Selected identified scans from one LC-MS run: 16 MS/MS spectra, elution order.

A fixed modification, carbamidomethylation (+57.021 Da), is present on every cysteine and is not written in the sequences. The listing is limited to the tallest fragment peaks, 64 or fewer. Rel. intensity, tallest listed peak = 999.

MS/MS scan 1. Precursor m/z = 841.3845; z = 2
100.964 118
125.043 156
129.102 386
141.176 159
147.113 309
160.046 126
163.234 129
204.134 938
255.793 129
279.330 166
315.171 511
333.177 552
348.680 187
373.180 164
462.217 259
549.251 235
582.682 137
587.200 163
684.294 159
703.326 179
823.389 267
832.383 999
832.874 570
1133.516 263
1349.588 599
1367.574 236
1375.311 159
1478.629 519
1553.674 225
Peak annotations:
147.113,y1 +K
204.134,y2 +G
333.177,y3 +E
462.217,y4 +E
549.251,y5 +S
1367.574,y14
684.294,y14(2+)
1133.516,b12
1349.588,b14 +SE
1478.629,b15 +E
129.102,y1-H2O
315.171,y3-H2O
832.383,precursor-H2O(2+)
832.874,precursor-NH3(2+)
Top hit: ASRPSQSSSSSASEEGK (probable)
Chemical formula: C64H108N22O31
Backbone bonds with an ion: 6 of 16
Organism: Marchantia polymorpha
Measured neutral mass: 1680.754 Da

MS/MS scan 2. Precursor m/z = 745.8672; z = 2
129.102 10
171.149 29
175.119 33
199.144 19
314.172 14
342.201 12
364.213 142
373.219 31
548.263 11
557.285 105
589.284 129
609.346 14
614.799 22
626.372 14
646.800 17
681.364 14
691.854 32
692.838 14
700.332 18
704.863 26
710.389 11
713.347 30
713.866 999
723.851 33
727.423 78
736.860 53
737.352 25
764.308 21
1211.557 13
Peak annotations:
175.119,y1 +R
373.219,y3 +PT
626.372,y5 +PR
727.423,y6 +T
364.213,y6(2+)
589.284,y10(2+)
646.800,y11(2+) +D
199.144,b2 +VV
314.172,b3 +D
764.308,b7
609.346,y5-NH3
710.389,y6-NH3
557.285,y10-CH4SO(2+)
614.799,y11-CH4SO(2+)
171.149,a2
713.866,precursor-CH4SO(2+)
736.860,precursor-H2O(2+)
737.352,precursor-NH3(2+)
Top hit: VVDSM(+15.99)TDTPRPTR (secure)
Chemical formula: C60H103N19O23S
Backbone bonds with an ion: 6 of 12
Measured neutral mass: 1489.720 Da

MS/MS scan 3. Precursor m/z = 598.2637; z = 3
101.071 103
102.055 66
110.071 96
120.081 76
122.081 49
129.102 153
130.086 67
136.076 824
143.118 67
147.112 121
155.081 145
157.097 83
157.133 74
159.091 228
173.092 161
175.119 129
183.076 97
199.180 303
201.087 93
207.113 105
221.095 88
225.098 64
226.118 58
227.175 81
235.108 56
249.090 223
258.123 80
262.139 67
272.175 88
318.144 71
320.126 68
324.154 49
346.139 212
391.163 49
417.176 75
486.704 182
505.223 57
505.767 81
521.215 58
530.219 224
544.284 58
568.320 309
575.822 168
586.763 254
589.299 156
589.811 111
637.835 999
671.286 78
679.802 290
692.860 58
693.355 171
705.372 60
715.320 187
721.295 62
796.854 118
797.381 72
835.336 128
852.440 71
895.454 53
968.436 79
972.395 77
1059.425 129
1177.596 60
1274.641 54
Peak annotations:
147.112,y1 +K
262.139,y2 +D
505.223,y4 +EN
721.295,y6 +TD
835.336,y7 +N
972.395,y8 +H
486.704,y8(2+)
1059.425,y9 +S
530.219,y9(2+)
586.763,y10(2+) +L
679.802,y11(2+) +W
715.320,y12(2+) +A
796.854,y13(2+) +Y
201.087,b2 +EA
129.102,y1-H2O
130.086,y1-NH3
521.215,y9-H2O(2+)
671.286,y11-NH3(2+)
183.076,b2-H2O
346.139,b3-H2O
417.176,b4-H2O
102.055,a1
173.092,a2
207.113,int(AY-CO)
225.098,int(SH)
235.108,int(AY)
258.123,int(AW)
110.071,Imm-H
136.076,Imm-Y
159.091,Imm-W
Top hit: EAYAWLSHNTDENDK (secure)
Chemical formula: C77H109N21O29
Backbone bonds with an ion: 11 of 14
Organism: Marchantia polymorpha
Measured neutral mass: 1791.769 Da

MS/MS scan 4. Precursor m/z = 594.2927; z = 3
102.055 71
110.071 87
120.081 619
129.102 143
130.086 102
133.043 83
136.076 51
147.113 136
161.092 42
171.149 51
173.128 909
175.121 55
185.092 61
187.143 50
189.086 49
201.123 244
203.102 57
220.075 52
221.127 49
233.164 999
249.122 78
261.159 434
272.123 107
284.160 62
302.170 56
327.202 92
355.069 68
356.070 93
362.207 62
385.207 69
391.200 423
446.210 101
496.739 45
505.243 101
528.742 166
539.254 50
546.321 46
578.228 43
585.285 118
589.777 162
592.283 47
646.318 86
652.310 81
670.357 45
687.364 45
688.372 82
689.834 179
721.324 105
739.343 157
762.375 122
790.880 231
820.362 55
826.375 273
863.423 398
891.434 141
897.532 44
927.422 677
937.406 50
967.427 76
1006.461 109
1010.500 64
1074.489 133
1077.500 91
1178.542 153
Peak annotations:
147.113,y1 +K
592.283,y4 +ECR
721.324,y5 +E
891.434,y7 +GI
1006.461,y8 +D
1077.500,y9 +A
539.254,y9(2+)
1178.542,y10 +T
589.777,y10(2+)
646.318,y11(2+) +I
689.834,y12(2+) +S
790.880,y14(2+) +TT
201.123,b2 +SI
302.170,b3 +T
129.102,y1-H2O
130.086,y1-NH3
284.160,b3-H2O
385.207,b4-H2O
173.128,a2
102.055,Imm-E
133.043,Imm-C(cam)
Top hit: SITTSITADGIEECRK (probable)
Chemical formula: C72H125N21O29S
Backbone bonds with an ion: 11 of 15
Measured neutral mass: 1779.856 Da

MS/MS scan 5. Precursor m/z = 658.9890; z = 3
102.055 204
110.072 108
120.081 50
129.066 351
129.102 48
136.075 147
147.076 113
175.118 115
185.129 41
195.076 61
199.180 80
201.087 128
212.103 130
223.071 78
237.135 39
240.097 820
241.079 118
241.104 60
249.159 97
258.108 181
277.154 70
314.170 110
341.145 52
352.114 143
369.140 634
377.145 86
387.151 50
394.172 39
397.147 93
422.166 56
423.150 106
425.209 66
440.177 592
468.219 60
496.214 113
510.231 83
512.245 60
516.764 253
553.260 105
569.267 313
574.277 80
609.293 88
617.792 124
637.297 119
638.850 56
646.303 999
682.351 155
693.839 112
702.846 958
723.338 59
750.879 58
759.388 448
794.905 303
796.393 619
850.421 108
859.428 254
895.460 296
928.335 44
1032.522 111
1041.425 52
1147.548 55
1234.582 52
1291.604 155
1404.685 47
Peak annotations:
175.118,y1 +R
425.209,y3 +SY
512.245,y4 +S
569.267,y5 +G
682.351,y6 +L
796.393,y7 +N
895.460,y8 +V
1032.522,y9 +H
516.764,y9(2+)
1147.548,y10 +D
574.277,y10(2+)
1234.582,y11 +S
617.792,y11(2+)
1291.604,y12 +G
646.303,y12(2+)
1404.685,y13 +L
702.846,y13(2+)
759.388,y14(2+) +L
794.905,y15(2+) +A
859.428,y16(2+) +E
258.108,b2 +EQ
387.151,b3 +E
637.297,y12-H2O(2+)
693.839,y13-H2O(2+)
750.879,y14-NH3(2+)
850.421,y16-H2O(2+)
240.097,b2-H2O
241.079,b2-NH3
369.140,b3-H2O
440.177,b4-H2O
553.260,b5-H2O
102.055,a1
185.129,int(AL)
201.087,int(EA)
237.135,int(HV)
314.170,int(EAL)
397.147,int(GSDH)
110.072,Imm-H
136.075,Imm-Y
Top hit: EQEALLGSDHVNLGSSYR (secure)
Chemical formula: C83H131N25O31
Backbone bonds with an ion: 15 of 17
Organism: Marchantia polymorpha
Measured neutral mass: 1973.945 Da

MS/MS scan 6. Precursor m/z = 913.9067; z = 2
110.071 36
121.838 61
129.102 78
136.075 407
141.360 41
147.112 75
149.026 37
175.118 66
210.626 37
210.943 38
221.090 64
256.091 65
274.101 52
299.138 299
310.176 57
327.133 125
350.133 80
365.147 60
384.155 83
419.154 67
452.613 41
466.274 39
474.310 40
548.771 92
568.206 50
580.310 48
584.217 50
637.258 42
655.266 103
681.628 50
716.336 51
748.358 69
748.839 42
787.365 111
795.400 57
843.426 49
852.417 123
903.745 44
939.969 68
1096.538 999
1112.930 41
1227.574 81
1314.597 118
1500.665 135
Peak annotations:
147.112,y1 +K
310.176,y2 +Y
580.310,y5 +QAA
795.400,y7 +SQ
852.417,y8 +G
1096.538,y10 +PF
548.771,y10(2+)
1227.574,y11 +M
1314.597,y12 +S
1500.665,y14 +GE
327.133,b2 +YY
384.155,b3 +G
129.102,y1-H2O
299.138,a2
221.090,int(YG)
256.091,int(GES-H2O)
274.101,int(GES)
350.133,int(YGE)
136.075,Imm-Y
Top hit: YYGESMPFGSQQAAYK (secure)
Chemical formula: C83H115N19O26S
Backbone bonds with an ion: 10 of 15
Measured neutral mass: 1825.799 Da

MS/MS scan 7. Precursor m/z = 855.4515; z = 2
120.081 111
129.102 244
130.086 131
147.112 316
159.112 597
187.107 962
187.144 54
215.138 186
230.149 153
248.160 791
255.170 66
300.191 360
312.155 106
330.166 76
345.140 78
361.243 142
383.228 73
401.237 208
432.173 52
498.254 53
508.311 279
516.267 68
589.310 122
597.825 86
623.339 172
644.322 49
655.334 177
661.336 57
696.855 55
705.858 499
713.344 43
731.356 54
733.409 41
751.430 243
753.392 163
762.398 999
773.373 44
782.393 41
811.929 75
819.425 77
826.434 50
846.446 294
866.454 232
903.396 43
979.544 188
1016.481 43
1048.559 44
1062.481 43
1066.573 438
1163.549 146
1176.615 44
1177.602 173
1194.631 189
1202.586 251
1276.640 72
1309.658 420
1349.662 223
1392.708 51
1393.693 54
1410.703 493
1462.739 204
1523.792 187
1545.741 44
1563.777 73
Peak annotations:
147.112,y1 +K
248.160,y2 +T
361.243,y3 +I
508.311,y4 +F
623.339,y5 +D
751.430,y6 +K
866.454,y7 +D
979.544,y8 +L
1066.573,y9 +S
1194.631,y10 +Q
597.825,y10(2+)
1309.658,y11 +D
655.334,y11(2+)
1410.703,y12 +T
705.858,y12(2+)
1523.792,y13 +L
762.398,y13(2+)
811.929,y14(2+) +V
187.107,b2 +SV
300.191,b3 +L
401.237,b4 +T
516.267,b5 +D
644.322,b6 +Q
731.356,b7 +S
1202.586,b11
1349.662,b12 +F
1462.739,b13 +I
1563.777,b14 +T
782.393,b14(2+)
129.102,y1-H2O
130.086,y1-NH3
230.149,y2-H2O
1048.559,y9-H2O
1176.615,y10-H2O
1177.602,y10-NH3
589.310,y10-NH3(2+)
1392.708,y12-H2O
696.855,y12-H2O(2+)
753.392,y13-H2O(2+)
383.228,b4-H2O
498.254,b5-H2O
713.344,b7-H2O
826.434,b8-H2O
159.112,a2
846.446,precursor-H2O(2+)
187.144,int(LT-CO)
215.138,int(LT)
312.155,int(LTD-H2O)
330.166,int(LTD)
345.140,int(TDQ)
432.173,int(TDQS)
120.081,Imm-F
Top hit: SVLTDQSLDKDFITK (secure)
Chemical formula: C75H124N18O27
Backbone bonds with an ion: 14 of 14
Organism: Marchantia polymorpha
Measured neutral mass: 1708.888 Da

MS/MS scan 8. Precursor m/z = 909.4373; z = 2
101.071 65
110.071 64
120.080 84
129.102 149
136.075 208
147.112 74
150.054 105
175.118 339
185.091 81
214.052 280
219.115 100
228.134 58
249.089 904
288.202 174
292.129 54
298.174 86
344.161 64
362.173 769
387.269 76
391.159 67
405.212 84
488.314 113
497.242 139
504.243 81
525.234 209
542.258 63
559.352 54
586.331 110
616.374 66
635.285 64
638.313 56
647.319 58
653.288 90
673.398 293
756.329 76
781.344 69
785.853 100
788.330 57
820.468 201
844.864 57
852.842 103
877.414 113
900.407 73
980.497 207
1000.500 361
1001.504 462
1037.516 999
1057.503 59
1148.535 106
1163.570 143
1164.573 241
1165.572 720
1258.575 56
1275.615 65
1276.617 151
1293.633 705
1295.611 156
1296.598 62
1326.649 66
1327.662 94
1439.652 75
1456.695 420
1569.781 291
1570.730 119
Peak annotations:
175.118,y1 +R
288.202,y2 +L
387.269,y3 +V
488.314,y4 +T
559.352,y5 +A
616.374,y6 +G
673.398,y7 +G
820.468,y8 +F
980.497,y9 +C
1037.516,y10 +G
1165.572,y11 +Q
1293.633,y12 +Q
647.319,y12(2+)
1456.695,y13 +Y
1569.781,y14 +L
249.089,b2 +TM(+15.99)
362.173,b3 +L
525.234,b4 +Y
653.288,b5 +Q
781.344,b6 +Q
1148.535,y11-NH3
1275.615,y12-H2O
1276.617,y12-NH3
638.313,y12-H2O(2+)
1439.652,y13-NH3
185.091,b2-CH4SO
298.174,b3-CH4SO
344.161,b3-H2O
635.285,b5-H2O
497.242,a4
292.129,int(YQ)
405.212,int(LYQ)
101.071,Imm-Q
120.080,Imm-F
136.075,Imm-Y
Top hit: TM(+15.99)LYQQGCFGGATVLR (secure)
Chemical formula: C78H124N22O24S2
Backbone bonds with an ion: 14 of 15
Measured neutral mass: 1816.860 Da

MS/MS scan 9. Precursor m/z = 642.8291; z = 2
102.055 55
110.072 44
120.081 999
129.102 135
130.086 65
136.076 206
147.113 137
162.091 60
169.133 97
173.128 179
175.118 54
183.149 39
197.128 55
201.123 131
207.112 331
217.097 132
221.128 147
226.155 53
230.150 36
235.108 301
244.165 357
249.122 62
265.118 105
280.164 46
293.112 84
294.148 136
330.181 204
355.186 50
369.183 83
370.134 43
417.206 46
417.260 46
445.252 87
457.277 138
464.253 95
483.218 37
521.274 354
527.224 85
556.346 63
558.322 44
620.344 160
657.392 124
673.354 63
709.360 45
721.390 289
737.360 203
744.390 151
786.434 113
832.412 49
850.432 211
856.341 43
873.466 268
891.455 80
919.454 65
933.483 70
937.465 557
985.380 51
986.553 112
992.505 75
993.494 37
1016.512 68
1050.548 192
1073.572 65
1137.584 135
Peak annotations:
147.113,y1 +K
294.148,y2 +M(+15.99)
464.253,y4 +GL
521.274,y5 +G
620.344,y6 +V
721.390,y7 +T
850.432,y8 +E
937.465,y9 +S
1050.548,y10 +L
1137.584,y11 +S
235.108,b2 +FS
129.102,y1-H2O
130.086,y1-NH3
230.150,y2-CH4SO
457.277,y5-CH4SO
556.346,y6-CH4SO
657.392,y7-CH4SO
786.434,y8-CH4SO
873.466,y9-CH4SO
919.454,y9-H2O
986.553,y10-CH4SO
217.097,b2-H2O
330.181,b3-H2O
207.112,a2
173.128,int(SL-CO)
201.123,int(SL)
102.055,Imm-E
120.081,Imm-F
Top hit: FSLSETVGGLM(+15.99)K (secure)
Chemical formula: C56H93N13O19S
Backbone bonds with an ion: 10 of 11
Measured neutral mass: 1283.644 Da

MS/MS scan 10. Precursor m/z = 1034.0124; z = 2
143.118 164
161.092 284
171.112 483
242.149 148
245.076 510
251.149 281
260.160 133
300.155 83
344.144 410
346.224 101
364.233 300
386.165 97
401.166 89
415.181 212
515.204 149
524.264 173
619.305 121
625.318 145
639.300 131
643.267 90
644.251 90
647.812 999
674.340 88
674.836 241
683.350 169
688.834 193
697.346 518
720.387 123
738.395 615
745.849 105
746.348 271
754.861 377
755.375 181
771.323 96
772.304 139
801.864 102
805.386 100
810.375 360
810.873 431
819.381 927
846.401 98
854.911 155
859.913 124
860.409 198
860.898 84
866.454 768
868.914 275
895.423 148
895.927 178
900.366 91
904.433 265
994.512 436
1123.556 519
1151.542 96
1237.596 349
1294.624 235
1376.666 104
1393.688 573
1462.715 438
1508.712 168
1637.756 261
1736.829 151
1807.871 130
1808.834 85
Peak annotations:
161.092,y2 +AA
260.160,y3 +V
674.340,y7
251.149,b2 +HL
364.233,b3 +I
524.264,b4 +C
625.318,b5 +T
738.395,b6 +L
866.454,b7 +Q
994.512,b8 +Q
1123.556,b9 +E
1237.596,b10 +N
619.305,b10(2+)
1294.624,b11 +G
647.812,b11(2+)
1393.688,b12 +V
697.346,b12(2+)
1508.712,b13 +D
754.861,b13(2+)
1637.756,b14 +E
819.381,b14(2+)
1736.829,b15 +V
868.914,b15(2+)
1807.871,b16 +A
904.433,b16(2+)
242.149,y3-H2O
346.224,b3-H2O
720.387,b6-H2O
639.300,b11-NH3(2+)
1376.666,b12-NH3
688.834,b12-NH3(2+)
745.849,b13-H2O(2+)
746.348,b13-NH3(2+)
810.375,b14-H2O(2+)
810.873,b14-NH3(2+)
859.913,b15-H2O(2+)
860.409,b15-NH3(2+)
895.423,b16-H2O(2+)
895.927,b16-NH3(2+)
143.118,int(VA-CO)
171.112,int(VA)
245.076,int(DE)
300.155,int(EVA)
344.144,int(VDE)
386.165,int(QQE)
401.166,int(GVDE)
415.181,int(DEVA)
Top hit: HLICTLQQENGVDEVAVAA (secure)
Chemical formula: C87H143N25O31S
Backbone bonds with an ion: 16 of 18
Organism: Marchantia polymorpha
Measured neutral mass: 2066.010 Da

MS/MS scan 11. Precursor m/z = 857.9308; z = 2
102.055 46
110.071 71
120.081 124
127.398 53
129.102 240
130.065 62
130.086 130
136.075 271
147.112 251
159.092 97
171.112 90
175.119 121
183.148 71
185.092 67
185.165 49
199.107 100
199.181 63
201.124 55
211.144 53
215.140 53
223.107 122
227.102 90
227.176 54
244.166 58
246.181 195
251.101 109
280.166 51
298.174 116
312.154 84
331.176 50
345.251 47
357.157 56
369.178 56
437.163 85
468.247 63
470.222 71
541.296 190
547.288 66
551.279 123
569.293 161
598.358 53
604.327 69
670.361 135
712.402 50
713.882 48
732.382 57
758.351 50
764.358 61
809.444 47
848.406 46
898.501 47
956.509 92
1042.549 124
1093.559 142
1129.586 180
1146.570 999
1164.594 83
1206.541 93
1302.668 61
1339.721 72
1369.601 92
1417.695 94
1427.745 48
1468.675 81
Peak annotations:
175.119,y1 +R
604.327,y5
764.358,y6 +C
1146.570,y10
1302.668,y12 +GV
1417.695,y13 +D
199.107,b2 +TP
298.174,b3 +V
470.222,b5 +DG
569.293,b6 +V
280.166,b3-H2O
551.279,b6-H2O
171.112,a2
541.296,a6
312.154,int(PVD)
369.178,int(PVDG)
468.247,int(PVDGV)
120.081,Imm-F
Top hit: TPVDGVPTALCPFQGR (probable)
Chemical formula: C75H119N21O23S
Backbone bonds with an ion: 8 of 15
Organism: Marchantia polymorpha
Measured neutral mass: 1713.847 Da
Likely co-fragmented peptide: SYADLAHFETAYVVK, 2+, precursor 857.43. Ions: y1 147.112, y2 246.181, b2 251.101, y3 345.251, b4 437.163, b7 758.351, y7 809.444, y8 956.509, y9 1093.559, b11 1206.541, b12 1369.601, b13 1468.675

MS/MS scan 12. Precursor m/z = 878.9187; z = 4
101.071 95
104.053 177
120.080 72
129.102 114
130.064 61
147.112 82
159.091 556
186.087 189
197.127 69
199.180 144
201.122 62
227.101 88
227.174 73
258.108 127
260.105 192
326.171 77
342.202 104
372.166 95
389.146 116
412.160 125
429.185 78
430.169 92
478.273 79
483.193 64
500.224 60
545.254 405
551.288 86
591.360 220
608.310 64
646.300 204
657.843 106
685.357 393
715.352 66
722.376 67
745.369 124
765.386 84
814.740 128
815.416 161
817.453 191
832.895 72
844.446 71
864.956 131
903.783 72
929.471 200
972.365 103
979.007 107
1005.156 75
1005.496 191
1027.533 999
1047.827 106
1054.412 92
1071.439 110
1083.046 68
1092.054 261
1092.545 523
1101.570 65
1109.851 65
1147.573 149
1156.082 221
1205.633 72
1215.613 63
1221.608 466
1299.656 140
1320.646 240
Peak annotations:
147.112,y1 +K
545.254,y5
646.300,y6 +T
745.369,y7 +V
844.446,y8 +V
1101.570,y10 +EK
551.288,y10(2+)
815.416,y15(2+)
864.956,y16(2+) +V
929.471,y17(2+) +E
979.007,y18(2+) +V
1027.533,y19(2+) +P
685.357,y19(3+)
1092.054,y20(2+) +E
1156.082,y21(2+) +Q
1221.608,y22(2+) +M
814.740,y22(3+)
1299.656,y24(2+) +GV
1005.156,y28(3+)
1047.827,y30(3+) +GA
1109.851,y31(3+) +W
186.087,b2 +AN
372.166,b3 +W
429.185,b4 +G
500.224,b5 +A
972.365,b10
1071.439,b11 +V
129.102,y1-H2O
1083.046,y20-H2O(2+)
1147.573,y21-NH3(2+)
412.160,b4-NH3
483.193,b5-NH3
1054.412,b11-NH3
197.127,int(PV)
201.122,int(VT)
227.101,int(EP)
258.108,int(QE)
260.105,int(MQ)
326.171,int(EPV)
389.146,int(MQE)
430.169,int(WGAD)
101.071,Imm-Q
104.053,Imm-M
159.091,Imm-W
1005.496,y28(3+) 13C
Top hit: ANWGADGDQGVMQEPVEVAAKEEEKVVTPGEDK (secure)
Chemical formula: C149H234N40O56S
Backbone bonds with an ion: 20 of 32
Organism: Marchantia polymorpha
Measured neutral mass: 3511.646 Da

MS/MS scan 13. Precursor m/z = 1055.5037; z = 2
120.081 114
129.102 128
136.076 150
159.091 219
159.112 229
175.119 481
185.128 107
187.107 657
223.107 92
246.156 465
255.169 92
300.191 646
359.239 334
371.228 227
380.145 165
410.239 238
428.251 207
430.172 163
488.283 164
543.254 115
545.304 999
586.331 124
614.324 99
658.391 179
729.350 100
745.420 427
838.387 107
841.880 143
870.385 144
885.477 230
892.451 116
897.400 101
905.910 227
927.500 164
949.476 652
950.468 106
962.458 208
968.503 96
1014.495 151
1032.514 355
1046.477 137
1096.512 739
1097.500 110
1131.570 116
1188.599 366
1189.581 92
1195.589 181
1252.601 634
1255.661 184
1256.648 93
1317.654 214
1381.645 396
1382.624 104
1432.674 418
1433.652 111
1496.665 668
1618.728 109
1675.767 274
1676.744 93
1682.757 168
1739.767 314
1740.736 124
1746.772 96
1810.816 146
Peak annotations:
175.119,y1 +R
246.156,y2 +A
359.239,y3 +I
488.283,y4 +E
545.304,y5 +G
658.391,y6 +I
745.420,y7 +S
892.451,y8 +M(+15.99)
949.476,y9 +G
1096.512,y10 +M(+15.99)
1195.589,y11 +V
1252.601,y12 +G
1381.645,y13 +E
1496.665,y14 +D
1682.757,y15 +W
841.880,y15(2+)
1739.767,y16 +G
870.385,y16(2+)
1810.816,y17 +A
905.910,y17(2+)
962.458,y18(2+) +I
187.107,b2 +SV
300.191,b3 +I
371.228,b4 +A
428.251,b5 +G
614.324,b6 +W
729.350,b7 +D
1014.495,b10 +EGV
885.477,y9-CH4SO
1032.514,y10-CH4SO
1188.599,y12-CH4SO
1317.654,y13-CH4SO
1432.674,y14-CH4SO
1675.767,y16-CH4SO
838.387,y16-CH4SO(2+)
410.239,b5-H2O
897.400,b9-H2O
159.112,a2
586.331,a6
185.128,int(IA)
430.172,int(AGWD)
159.091,Imm-W
Top hit: SVIAGWDEGVM(+15.99)GM(+15.99)SIGEIAR (secure)
Chemical formula: C89H144N24O31S2
Backbone bonds with an ion: 18 of 19
Measured neutral mass: 2108.993 Da

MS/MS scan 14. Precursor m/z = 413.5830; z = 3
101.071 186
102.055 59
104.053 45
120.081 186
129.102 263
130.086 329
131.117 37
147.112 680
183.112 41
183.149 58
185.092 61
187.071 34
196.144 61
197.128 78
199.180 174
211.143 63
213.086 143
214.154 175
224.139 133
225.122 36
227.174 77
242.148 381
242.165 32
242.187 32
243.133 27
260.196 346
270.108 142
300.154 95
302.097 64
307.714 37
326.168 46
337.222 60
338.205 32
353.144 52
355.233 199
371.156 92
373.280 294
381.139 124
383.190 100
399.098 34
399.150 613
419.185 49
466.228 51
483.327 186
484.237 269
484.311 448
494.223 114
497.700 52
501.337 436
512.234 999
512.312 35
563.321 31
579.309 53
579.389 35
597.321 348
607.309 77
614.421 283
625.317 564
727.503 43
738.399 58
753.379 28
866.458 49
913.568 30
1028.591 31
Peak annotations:
147.112,y1 +K
260.196,y2 +I
373.280,y3 +I
501.337,y4 +Q
614.421,y5 +L
307.714,y5(2+)
727.503,y6 +I
913.568,y8 +GE
1028.591,y9 +D
563.321,y10(2+) +P
211.143,b2 +IP
326.168,b3 +D
383.190,b4 +G
512.234,b5 +E
625.317,b6 +I
738.399,b7 +L
866.458,b8 +Q
129.102,y1-H2O
130.086,y1-NH3
242.187,y2-H2O
483.327,y4-H2O
484.311,y4-NH3
494.223,b5-H2O
607.309,b6-H2O
183.149,a2
484.237,a5
597.321,a6
185.092,int(PD-CO)
187.071,int(GE)
199.180,int(IL-CO)
213.086,int(PD)
214.154,int(LQ-CO)
225.122,int(EI-H2O)
227.174,int(IL)
242.148,int(LQ)
243.133,int(EI)
270.108,int(PDG)
300.154,int(GEI)
302.097,int(DGE)
355.233,int(ILQ)
399.150,int(PDGE)
101.071,Imm-Q
102.055,Imm-E
Top hit: IPDGEILQIIK (secure)
Chemical formula: C57H99N13O17
Backbone bonds with an ion: 10 of 10
Organism: Marchantia polymorpha
Measured neutral mass: 1237.727 Da

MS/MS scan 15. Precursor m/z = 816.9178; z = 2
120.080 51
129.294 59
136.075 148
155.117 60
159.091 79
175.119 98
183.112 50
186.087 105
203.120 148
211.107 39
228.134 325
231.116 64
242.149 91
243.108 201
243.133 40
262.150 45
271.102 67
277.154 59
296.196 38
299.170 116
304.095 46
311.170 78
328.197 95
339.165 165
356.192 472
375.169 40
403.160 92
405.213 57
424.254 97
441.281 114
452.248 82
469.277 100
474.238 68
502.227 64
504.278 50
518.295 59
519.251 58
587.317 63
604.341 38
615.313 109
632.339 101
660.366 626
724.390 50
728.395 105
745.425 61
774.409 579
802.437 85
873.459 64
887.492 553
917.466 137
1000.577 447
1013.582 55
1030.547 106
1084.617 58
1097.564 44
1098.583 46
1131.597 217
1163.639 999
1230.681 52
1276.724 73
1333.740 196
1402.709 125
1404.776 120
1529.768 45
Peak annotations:
175.119,y1 +R
504.278,y4 +DTL
802.437,y7 +NAL
917.466,y8 +D
1030.547,y9 +L
1131.597,y10 +T
1230.681,y11 +V
1402.709,y13 +GD
231.116,b2 +VM
403.160,b4 +GD
502.227,b5 +V
203.120,a2
375.169,a4
474.238,a5
Top hit: VMGDVTLDNALDTLR (probable)
Chemical formula: C68H117N19O25S
Backbone bonds with an ion: 8 of 14
Organism: Marchantia polymorpha
Measured neutral mass: 1631.821 Da
Likely co-fragmented peptide: INAGIYLLNPSTLSR, 2+, precursor 816.46. Ions: b2 228.134, y2 262.150, b3 299.170, b4 356.192, b5 469.277, b6 632.339, y6 660.366, b7 745.425, y7 774.409, y8 887.492, y9 1000.577, y10 1163.639, y11 1276.724, y12 1333.740, y13 1404.776

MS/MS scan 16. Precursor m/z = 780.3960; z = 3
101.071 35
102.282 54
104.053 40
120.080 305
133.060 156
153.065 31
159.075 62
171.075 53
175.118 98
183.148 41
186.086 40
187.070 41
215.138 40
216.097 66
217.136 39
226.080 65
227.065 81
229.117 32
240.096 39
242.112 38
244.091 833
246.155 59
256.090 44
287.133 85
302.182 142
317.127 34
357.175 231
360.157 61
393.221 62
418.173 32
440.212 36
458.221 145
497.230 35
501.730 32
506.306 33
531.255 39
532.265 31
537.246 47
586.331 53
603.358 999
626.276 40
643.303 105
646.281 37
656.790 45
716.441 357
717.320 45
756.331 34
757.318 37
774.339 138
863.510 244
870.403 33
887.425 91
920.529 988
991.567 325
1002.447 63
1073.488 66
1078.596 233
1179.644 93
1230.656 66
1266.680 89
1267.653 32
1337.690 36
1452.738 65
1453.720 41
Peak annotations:
175.118,y1 +R
246.155,y2 +A
393.221,y3 +F
506.306,y4 +L
603.358,y5 +P
302.182,y5(2+)
716.441,y6 +L
863.510,y7 +F
920.529,y8 +G
991.567,y9 +A
1078.596,y10 +S
1179.644,y11 +T
1266.680,y12 +S
1452.738,y14 +DA
244.091,b2 +DQ
357.175,b3 +L
458.221,b4 +T
643.303,b6 +GQ
774.339,b7 +M
887.425,b8 +I
1002.447,b9 +D
1073.488,b10 +A
586.331,y5-NH3
226.080,b2-H2O
227.065,b2-NH3
440.212,b4-H2O
497.230,b5-H2O
626.276,b6-NH3
756.331,b7-H2O
757.318,b7-NH3
870.403,b8-NH3
216.097,a2
159.075,int(TG)
186.086,int(GQ)
187.070,int(DA)
215.138,int(LT)
229.117,int(ID)
287.133,int(TGQ)
317.127,int(GQM)
360.157,int(MID)
418.173,int(TGQM)
101.071,Imm-Q
104.053,Imm-M
120.080,Imm-F
Top hit: DQLTGQMIDASTSAGFLPLFAR (secure)
Chemical formula: C103H163N27O33S
Backbone bonds with an ion: 19 of 21
Organism: Marchantia polymorpha
Measured neutral mass: 2338.166 Da

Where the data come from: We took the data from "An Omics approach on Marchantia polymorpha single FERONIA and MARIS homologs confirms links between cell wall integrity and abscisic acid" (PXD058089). Origin (species): Marchantia polymorpha. Conditions of this sample: run type: fraction series; material: thallus with rhizoids; pooled conditions: Tak-1, Tak-2, Mpfer-1, Mpmri-1; extract: strong cation exchange fractionation; fraction: SCX fraction 7. The protein sample was treated with trypsin for digestion. Spectra from Q Exactive Plus, fragmentation method HCD.